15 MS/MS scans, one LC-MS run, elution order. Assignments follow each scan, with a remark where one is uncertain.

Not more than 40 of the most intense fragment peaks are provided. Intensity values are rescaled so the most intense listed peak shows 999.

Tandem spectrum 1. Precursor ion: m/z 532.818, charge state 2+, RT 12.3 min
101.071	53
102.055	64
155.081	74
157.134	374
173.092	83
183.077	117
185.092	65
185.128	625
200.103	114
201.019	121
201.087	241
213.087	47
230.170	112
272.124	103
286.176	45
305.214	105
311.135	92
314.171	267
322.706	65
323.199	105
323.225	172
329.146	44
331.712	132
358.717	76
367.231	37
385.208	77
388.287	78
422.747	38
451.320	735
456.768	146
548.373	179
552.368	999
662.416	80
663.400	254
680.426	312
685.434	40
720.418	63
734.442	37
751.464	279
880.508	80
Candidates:
1. LAEAQTK[TMTpro] (0.98)
Fragment ions: {"y2": 552.368, "y1": 451.320, "b2": 185.128, "a2": 157.134, "y3": 680.426, "y4": 751.464, "b3": 314.171, "y3-NH3": 663.400, "internal AE": 201.087, "internal AE-H2O": 183.077, "internal AQ": 200.103, "intact tag": 305.214, "internal AEA": 272.124, "internal EAQ-H2O": 311.135, "internal AE-CO": 173.092, "y3-H2O": 662.416, "y5": 880.508, "b4": 385.208, "Imm-E": 102.055, "Imm-Q": 101.071, "a3": 286.176, "internal EAQ": 329.146, "y4-H2O++": 367.231, "y4-NH3": 734.442}

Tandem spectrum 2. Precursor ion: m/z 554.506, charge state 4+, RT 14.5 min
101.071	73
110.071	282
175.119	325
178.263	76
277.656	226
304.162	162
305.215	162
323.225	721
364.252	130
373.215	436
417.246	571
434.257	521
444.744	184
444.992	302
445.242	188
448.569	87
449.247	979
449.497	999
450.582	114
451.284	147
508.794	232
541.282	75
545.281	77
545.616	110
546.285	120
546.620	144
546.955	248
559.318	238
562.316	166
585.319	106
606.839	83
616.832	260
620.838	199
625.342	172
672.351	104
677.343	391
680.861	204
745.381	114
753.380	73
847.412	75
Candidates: no confident match

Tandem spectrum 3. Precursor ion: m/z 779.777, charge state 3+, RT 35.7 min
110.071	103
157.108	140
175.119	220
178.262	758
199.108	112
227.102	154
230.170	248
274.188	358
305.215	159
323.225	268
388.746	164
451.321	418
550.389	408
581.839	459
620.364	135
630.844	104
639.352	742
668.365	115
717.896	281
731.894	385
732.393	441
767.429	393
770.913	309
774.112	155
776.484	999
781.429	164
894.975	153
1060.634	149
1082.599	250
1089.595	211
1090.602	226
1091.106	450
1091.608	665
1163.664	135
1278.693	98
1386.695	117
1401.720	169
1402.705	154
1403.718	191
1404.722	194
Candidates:
1. RPLRPQVVTDDGQVPEVK[TMTpro] (0.90)
Fragment ions: {"y4": 776.484, "b11++": 639.352, "y17++ isotope": 1091.608, "b10++": 581.839, "y17++": 1091.106, "b13++ isotope": 732.393, "y1": 451.321, "y2": 550.389, "b13++": 731.894, "y17-NH3++": 1082.599, "b3-H2O++": 175.119, "b14++": 781.429, "y4++": 388.746, "intact tag": 305.215, "internal PE": 227.102, "y7": 1060.634, "internal PE-CO": 199.108, "b11-NH3++": 630.844}

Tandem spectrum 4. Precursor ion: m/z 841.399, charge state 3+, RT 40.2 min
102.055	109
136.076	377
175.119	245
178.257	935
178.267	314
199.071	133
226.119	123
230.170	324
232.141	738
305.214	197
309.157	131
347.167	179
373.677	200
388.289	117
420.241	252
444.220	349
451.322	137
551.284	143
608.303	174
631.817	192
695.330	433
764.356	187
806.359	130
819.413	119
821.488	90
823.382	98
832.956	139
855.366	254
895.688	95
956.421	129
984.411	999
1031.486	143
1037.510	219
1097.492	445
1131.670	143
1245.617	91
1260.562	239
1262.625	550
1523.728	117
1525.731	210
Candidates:
1. [TMTpro]-DMGSC[Carbamidomethyl]EIYPQTIQHNPN[Deamidated]GR (0.99)
Fragment ions: {"b6": 984.411, "y2": 232.141, "y11": 1262.625, "b7": 1097.492, "b4": 695.330, "Imm-Y": 136.076, "y4": 444.220, "b5": 855.366, "b1": 420.241, "y1": 175.119, "b8": 1260.562, "y9": 1037.510, "intact tag": 305.214, "y11++": 631.817, "y3": 347.167, "b3": 608.303, "b2": 551.284, "y7-NH3": 806.359, "internal PQ": 226.119, "Imm-E": 102.055, "y7": 823.382}

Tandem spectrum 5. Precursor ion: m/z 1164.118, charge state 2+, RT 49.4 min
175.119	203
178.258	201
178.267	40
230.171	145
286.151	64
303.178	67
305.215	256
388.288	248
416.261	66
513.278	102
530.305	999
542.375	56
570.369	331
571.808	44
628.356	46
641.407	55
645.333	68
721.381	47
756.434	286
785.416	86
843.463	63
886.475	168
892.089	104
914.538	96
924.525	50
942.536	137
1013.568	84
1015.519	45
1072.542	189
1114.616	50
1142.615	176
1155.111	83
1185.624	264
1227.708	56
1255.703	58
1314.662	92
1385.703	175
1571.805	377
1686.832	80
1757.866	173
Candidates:
1. K[TMTpro]HADSVAELGEQIDNLQR (0.98)
Fragment ions: {"y4": 530.305, "y14": 1571.805, "b2": 570.369, "b4": 756.434, "y10": 1185.624, "intact tag": 305.215, "y1": 175.119, "y9": 1072.542, "b8": 1142.615, "y12": 1385.703, "y16": 1757.866, "y7": 886.475, "b6": 942.536, "y4-NH3": 513.278, "a6": 914.538, "y11": 1314.662, "b12++": 785.416, "b7": 1013.568, "parent-H2O++": 1155.111, "y15": 1686.832, "y5": 645.333, "y2": 303.178, "y3": 416.261, "y2-NH3": 286.151, "b5": 843.463, "b9": 1255.703, "a9": 1227.708, "a2": 542.375, "b3": 641.407, "b6-H2O": 924.525, "a8": 1114.616, "b11++": 721.381, "b9++": 628.356, "y8": 1015.519}

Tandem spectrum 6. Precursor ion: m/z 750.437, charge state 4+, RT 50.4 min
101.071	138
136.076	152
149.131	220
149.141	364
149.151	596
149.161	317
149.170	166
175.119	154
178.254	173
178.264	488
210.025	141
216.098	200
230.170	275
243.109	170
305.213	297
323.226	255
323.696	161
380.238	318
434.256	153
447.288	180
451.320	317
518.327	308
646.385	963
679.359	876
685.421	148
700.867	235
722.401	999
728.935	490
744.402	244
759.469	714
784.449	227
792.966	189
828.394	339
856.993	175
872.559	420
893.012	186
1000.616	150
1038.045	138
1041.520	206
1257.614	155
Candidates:
1. [TMTpro]-AAAQLLQSQAQQSGAQ[Deamidated]QTK[TMTpro]K[TMTpro] (0.50)
2. [TMTpro]-AAAQLLQSQAQQSGAQQ[Deamidated]TK[TMTpro]K[TMTpro] (0.45)
Fragment ions for the first candidate: {"b4": 646.385, "b5": 759.469, "y8++": 728.935, "b6": 872.559, "y1": 451.320, "b3": 518.327, "intact tag": 305.213, "y9-NH3++": 784.449, "internal SGA": 216.098, "y9++": 792.966, "b2": 447.288, "y10++": 856.993, "b7": 1000.616, "y7++": 685.421, "Imm-Q": 101.071}

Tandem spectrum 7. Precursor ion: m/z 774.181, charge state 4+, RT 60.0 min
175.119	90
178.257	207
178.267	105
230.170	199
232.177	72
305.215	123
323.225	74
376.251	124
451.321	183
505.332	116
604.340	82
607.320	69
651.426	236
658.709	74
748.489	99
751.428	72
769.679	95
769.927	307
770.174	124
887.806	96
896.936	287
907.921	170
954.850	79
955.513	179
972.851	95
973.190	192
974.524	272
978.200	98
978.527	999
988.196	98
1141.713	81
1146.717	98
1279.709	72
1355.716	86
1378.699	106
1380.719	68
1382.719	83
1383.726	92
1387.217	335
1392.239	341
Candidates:
1. [TMTpro]-AC[Carbamidomethyl]ALSIAESC[Carbamidomethyl]RPGDK[TMTpro]VPSIK[TMTpro] plus a sodium ion in place of a proton (+21.982 Da), site not determined (0.40)
Fragment ions: {"parent-NH3++++": 769.927, "y3": 651.426, "y1": 451.321, "b14++": 907.921, "b1": 376.251, "parent-NH3++++ isotope": 770.174, "intact tag": 305.215, "y4": 748.489, "parent-H2O++++": 769.679, "y12+++": 658.709, "y18++": 1279.709, "b3": 607.320}

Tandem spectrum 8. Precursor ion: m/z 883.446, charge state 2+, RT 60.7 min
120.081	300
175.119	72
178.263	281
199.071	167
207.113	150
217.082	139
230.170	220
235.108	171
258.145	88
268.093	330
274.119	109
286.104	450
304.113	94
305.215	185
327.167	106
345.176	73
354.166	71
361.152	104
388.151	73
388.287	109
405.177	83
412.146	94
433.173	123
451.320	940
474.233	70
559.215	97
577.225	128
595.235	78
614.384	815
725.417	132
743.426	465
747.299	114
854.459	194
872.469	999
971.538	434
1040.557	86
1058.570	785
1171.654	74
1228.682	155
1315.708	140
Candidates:
1. DTSFSGLSVEEYK[TMTpro] (0.99)
Fragment ions: {"y4": 872.469, "y1": 451.320, "y2": 614.384, "y6": 1058.570, "y3": 743.426, "b3-H2O": 286.104, "y5": 971.538, "Imm-F": 120.081, "y4-H2O": 854.459, "intact tag": 305.215, "internal SF": 235.108, "b2-H2O": 199.071, "y8": 1228.682, "internal SF-CO": 207.113, "y9": 1315.708, "b2": 217.082, "y3-H2O": 725.417, "b6-H2O": 577.225, "b4-H2O": 433.173, "b3": 304.113, "internal SGL": 258.145, "y6-H2O": 1040.557, "b6": 595.235, "y7": 1171.654, "internal SGLS": 345.176}

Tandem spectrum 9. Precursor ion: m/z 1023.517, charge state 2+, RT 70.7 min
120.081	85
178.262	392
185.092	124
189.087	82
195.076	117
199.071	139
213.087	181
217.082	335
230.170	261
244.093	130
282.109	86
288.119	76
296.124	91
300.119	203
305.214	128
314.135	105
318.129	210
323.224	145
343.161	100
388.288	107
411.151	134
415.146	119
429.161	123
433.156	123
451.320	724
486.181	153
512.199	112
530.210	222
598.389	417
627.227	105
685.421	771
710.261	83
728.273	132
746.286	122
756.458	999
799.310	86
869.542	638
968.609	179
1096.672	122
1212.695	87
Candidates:
1. ETTDTDTADQVIASFK[TMTpro] (0.90)
Fragment ions: {"y4": 756.458, "y3": 685.421, "y1": 451.320, "y5": 869.542, "y2": 598.389, "internal TD": 217.082, "b5-H2O": 530.210, "internal TTD": 318.129, "internal TTD-H2O": 300.119, "b2-H2O": 213.087, "y6": 968.609, "internal TD-H2O": 199.071, "internal DQ": 244.093, "intact tag": 305.214, "internal TDTD": 433.156, "b4-H2O": 429.161, "b7-H2O": 746.286, "y7": 1096.672, "b3-H2O": 314.135, "internal DQV": 343.161, "Imm-F": 120.081, "internal TD-CO": 189.087, "internal DTA": 288.119}

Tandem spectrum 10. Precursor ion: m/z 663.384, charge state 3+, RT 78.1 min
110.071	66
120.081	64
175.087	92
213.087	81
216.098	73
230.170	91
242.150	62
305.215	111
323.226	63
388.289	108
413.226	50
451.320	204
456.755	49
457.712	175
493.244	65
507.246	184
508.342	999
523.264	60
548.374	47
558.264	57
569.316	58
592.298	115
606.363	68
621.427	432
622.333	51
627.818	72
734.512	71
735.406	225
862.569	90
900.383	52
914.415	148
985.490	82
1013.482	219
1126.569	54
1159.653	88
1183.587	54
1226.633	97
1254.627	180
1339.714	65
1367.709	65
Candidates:
1. SQEGRPMQVIGALIGK[TMTpro] (0.99)
Fragment ions: {"y2": 508.342, "y3": 621.427, "b9": 1013.482, "y1": 451.320, "b9++": 507.246, "b12": 1254.627, "b8++": 457.712, "b8": 914.415, "b11++": 592.298, "intact tag": 305.215, "a12": 1226.633, "y6": 862.569, "a9": 985.490, "b2": 216.098, "b12++": 627.818, "y4": 734.512, "a13": 1339.714, "b13": 1367.709, "internal IGA": 242.150, "internal PMQVI": 569.316, "b5": 558.264, "b10": 1126.569, "b11": 1183.587}

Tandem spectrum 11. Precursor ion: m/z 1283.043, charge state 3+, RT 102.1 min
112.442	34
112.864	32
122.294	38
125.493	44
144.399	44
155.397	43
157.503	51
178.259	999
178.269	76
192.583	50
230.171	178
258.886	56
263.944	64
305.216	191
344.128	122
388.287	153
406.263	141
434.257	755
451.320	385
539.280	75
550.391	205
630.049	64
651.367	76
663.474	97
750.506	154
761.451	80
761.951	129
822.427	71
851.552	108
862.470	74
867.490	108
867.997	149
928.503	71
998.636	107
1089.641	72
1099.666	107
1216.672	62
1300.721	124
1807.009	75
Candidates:
1. [TMTpro]-EPPSFVQK[TMTpro]PDPMDVLTGSNVTFTSIVK[TMTpro] isolated at M+1 (0.50)
2. [TMTpro]-EPPSFVQK[TMTpro]PDPMDVLTGSN[Deamidated]VTFTSIVK[TMTpro] (0.35)
Fragment ions for the first candidate: {"b1": 434.257, "y1": 451.320, "y2": 550.391, "intact tag": 305.216, "y4": 750.506, "b10++ isotope": 867.997, "a1": 406.263, "b8++ isotope": 761.951, "internal DPM": 344.128, "y5": 851.552, "b10++": 867.490, "y7": 1099.666, "y3": 663.474, "b8++": 761.451, "b5": 862.470}

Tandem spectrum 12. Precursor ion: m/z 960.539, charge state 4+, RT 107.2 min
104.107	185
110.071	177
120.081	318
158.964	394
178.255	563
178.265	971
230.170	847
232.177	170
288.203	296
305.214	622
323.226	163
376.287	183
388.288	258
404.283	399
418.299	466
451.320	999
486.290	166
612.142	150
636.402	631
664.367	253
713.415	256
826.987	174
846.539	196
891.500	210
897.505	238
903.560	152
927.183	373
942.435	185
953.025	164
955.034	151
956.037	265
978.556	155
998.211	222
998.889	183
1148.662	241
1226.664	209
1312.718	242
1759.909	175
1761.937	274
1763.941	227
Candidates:
1. [TMTpro]-VMELESK[TMTpro]LNEAK[TMTpro]EEFTSGGPLGQK[TMTpro] isolated at M+1 (0.80)
2. [TMTpro]-VMELESK[TMTpro]LN[Deamidated]EAK[TMTpro]EEFTSGGPLGQK[TMTpro] (0.05)
Fragment ions for the first candidate: {"y1": 451.320, "y3": 636.402, "intact tag": 305.214, "b1": 404.283, "Imm-F": 120.081, "parent-NH3++++": 956.037, "b7++": 713.415, "b3": 664.367, "y9": 1148.662, "b15+++": 897.505, "b19+++": 998.211, "b10++": 891.500, "y5": 846.539, "a1": 376.287, "b9++": 826.987, "y6": 903.560}

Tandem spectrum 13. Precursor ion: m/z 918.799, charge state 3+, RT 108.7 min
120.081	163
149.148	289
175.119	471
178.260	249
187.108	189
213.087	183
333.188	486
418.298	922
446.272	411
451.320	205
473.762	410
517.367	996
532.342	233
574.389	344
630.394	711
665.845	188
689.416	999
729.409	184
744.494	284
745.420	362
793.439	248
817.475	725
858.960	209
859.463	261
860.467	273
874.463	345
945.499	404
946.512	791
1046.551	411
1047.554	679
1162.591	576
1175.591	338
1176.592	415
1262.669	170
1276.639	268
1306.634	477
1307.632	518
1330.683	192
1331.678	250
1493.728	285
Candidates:
1. [TMTpro]-LVGDQETDVSVMETAEDAILGTR isolated at M+1 (0.99)
Fragment ions: {"b4": 689.416, "b2": 517.367, "b1": 418.298, "b6": 946.512, "b5": 817.475, "y6": 630.394, "y10 isotope": 1047.554, "b8": 1162.591, "y12 isotope": 1307.632, "y3": 333.188, "y12": 1306.634, "y1": 175.119, "y11 isotope": 1176.592, "y4": 446.272, "y10": 1046.551, "y9": 945.499, "y7": 745.420, "y8": 874.463, "b3": 574.389, "y11": 1175.591, "b10-H2O isotope": 1331.678, "b10-H2O": 1330.683, "internal VS": 187.108}

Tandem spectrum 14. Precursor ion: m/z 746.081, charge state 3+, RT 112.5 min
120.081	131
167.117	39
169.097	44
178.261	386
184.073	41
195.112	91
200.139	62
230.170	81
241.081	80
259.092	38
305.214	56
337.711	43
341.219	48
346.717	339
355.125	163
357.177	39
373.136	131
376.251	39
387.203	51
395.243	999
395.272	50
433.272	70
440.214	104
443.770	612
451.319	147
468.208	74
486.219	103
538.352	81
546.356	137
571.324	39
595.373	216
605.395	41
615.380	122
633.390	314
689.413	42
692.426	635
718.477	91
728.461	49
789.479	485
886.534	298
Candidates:
1. EENIIYSFLGLAPPPGSK[TMTpro] (0.99)
Fragment ions: {"y5++": 395.243, "y4": 692.426, "y6++": 443.770, "y5": 789.479, "y4++": 346.717, "y6": 886.534, "y3": 595.373, "b3-H2O": 355.125, "y1": 451.319, "Imm-F": 120.081, "b3": 373.136, "b4": 486.219, "internal PP": 195.112, "y2": 538.352, "b2-H2O": 241.081, "b4-H2O": 468.208, "intact tag": 305.214, "internal NII": 341.219, "internal AP": 169.097, "y4-H2O++": 337.711, "internal PP-CO": 167.117, "internal ENI": 357.177, "b2": 259.092}

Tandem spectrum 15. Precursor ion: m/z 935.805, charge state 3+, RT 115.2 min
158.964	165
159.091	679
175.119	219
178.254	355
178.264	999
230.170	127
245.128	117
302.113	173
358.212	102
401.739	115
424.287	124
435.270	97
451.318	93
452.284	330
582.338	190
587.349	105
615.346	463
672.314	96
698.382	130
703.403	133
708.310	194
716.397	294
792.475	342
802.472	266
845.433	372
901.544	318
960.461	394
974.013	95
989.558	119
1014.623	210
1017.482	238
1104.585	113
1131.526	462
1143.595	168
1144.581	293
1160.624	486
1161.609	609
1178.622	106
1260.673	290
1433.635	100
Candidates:
1. [TMTpro]-FYTEDGNWDLVGN[Ammonia-loss]NTPIFFIR (0.45)
2. [TMTpro]-FYTEDGNWDLVGNN[Ammonia-loss]TPIFFIR (0.25)
Fragment ions for the first candidate: {"Imm-W": 159.091, "y10": 1161.609, "b2": 615.346, "b7": 1131.526, "b5": 960.461, "b4": 845.433, "y6": 792.475, "b1": 452.284, "b3": 716.397, "y10-NH3": 1144.581, "y11": 1260.673, "b6": 1017.482, "y1": 175.119, "y4": 582.338, "internal WD": 302.113, "y10-H2O": 1143.595, "b3-H2O": 698.382, "a1": 424.287, "y8-H2O": 989.558, "y9": 1104.585, "a2": 587.349, "internal PIF": 358.212, "y3": 435.270}

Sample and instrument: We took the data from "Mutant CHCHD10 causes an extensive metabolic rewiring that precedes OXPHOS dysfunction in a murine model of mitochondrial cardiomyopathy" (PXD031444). The sample under study is from Mus musculus. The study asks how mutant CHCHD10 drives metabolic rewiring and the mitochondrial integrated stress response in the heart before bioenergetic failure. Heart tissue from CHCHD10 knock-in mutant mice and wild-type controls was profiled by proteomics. Sample conditions: material: heart. Cleavage enzyme: trypsin. Instrument and fragmentation method: Orbitrap Fusion Lumos, HCD.